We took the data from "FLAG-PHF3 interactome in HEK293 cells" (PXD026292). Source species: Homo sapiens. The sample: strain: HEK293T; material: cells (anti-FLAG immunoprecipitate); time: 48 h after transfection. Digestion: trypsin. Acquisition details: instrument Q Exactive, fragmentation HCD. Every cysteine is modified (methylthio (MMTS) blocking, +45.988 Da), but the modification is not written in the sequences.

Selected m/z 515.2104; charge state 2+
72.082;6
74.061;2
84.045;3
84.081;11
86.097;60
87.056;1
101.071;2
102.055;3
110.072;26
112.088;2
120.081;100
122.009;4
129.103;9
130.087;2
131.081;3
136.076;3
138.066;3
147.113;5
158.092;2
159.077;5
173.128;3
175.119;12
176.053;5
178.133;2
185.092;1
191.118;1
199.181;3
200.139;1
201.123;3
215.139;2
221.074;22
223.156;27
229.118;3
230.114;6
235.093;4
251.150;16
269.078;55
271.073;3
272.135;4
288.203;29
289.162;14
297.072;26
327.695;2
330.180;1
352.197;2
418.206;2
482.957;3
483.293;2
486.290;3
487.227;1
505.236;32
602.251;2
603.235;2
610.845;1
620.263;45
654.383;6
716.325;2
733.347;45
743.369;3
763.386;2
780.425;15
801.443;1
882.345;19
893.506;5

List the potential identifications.
#1 FCIDSENR (prob. 0.99)

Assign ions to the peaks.
120.08,imm F
86.10,imm L/I
269.08,a2
733.35,y6
620.26,y5
505.24,y4
297.07,b2
882.35,y7
289.16,y2
175.12,y1
272.14,y2-NH3
102.06,imm E
201.12,internal ID-CO
84.05,imm E-H2O
229.12,internal ID
603.24,y5-NH3
602.25,y5-H2O
112.09,imm R-NH3
418.21,y3
158.09,y1-NH3
716.33,y6-NH3
87.06,imm N
487.23,y4-H2O
Another precursor seems to contribute: HITLYDIR/2 at m/z 515.79, with b2 251.15, y2 288.20, b3 352.20, b6 743.37, y6 780.43, y7 893.51